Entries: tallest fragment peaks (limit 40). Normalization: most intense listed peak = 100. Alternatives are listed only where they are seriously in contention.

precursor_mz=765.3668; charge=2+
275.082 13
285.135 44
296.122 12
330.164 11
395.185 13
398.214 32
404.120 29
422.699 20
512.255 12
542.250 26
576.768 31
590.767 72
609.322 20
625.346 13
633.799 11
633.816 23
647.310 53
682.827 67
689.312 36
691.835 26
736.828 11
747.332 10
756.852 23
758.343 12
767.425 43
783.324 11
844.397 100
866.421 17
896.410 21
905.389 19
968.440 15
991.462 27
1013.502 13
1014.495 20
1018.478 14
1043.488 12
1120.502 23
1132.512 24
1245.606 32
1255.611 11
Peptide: FHINLC(cam)SGNHIAF - confident, 99%
PTMs: carbamidomethylation on C6
Theoretical neutral mass: 1528.7245 Da
Precursor error: -3.6 ppm
Share of listed intensity explained: 43%
Backbone bonds with an ion: 9 of 12
Source protein: Galectin-9 (LGALS9, O00182)
Organism: Homo sapiens
Measured neutral mass: 1528.719 Da
Termini: one end was not made by the enzyme
Order not shown by the fragments: C6-N9
Matched peaks: b2 285.135 | b3 398.214 | b4 512.255 | b10++ 590.767 | b5 625.346 | b11++ 647.310 | b12++ 682.827 | y12++ 691.835 | parent-NH3++ 756.852 | y8 905.389 | y9 1018.478 | b9 1043.488 | y10 1132.512 | y11 1245.606

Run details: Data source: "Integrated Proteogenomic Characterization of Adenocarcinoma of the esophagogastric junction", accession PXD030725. Source organism: Homo sapiens. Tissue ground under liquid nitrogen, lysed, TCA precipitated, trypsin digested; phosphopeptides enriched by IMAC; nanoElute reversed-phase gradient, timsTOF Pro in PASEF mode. Conditions of this sample: material: esophagogastric junction tissue. Proteins were digested with trypsin.